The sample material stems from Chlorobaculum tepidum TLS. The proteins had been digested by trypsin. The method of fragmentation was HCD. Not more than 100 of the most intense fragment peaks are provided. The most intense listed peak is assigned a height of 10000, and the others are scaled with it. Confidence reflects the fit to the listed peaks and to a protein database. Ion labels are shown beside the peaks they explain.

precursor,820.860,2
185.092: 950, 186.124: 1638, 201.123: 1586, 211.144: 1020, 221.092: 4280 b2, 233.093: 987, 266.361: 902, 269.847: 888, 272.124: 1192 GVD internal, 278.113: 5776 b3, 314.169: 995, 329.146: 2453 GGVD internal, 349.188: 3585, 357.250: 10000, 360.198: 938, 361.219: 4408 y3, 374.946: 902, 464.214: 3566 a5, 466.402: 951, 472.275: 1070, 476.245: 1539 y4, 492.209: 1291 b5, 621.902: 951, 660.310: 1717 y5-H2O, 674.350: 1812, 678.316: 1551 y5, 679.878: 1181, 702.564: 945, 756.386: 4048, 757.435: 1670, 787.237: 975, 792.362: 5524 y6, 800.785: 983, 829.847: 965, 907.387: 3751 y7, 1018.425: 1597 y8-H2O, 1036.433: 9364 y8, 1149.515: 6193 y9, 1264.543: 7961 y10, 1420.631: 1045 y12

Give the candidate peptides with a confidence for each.
YGGVDIEDNW[Oxidation]DSVR
Confidence: probable

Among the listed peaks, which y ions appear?
y3, y4, y5, y6, y7, y8, y9, y10 and y12.

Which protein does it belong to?
Citrate lyase, subunit1 (CT1089, Q8KDG1), residues 123 to 136.

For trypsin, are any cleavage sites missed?
None were missed.

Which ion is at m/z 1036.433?
The ion y8 accounts for m/z 1036.433: the last 8 residues (EDNWDSVR), charge 1+.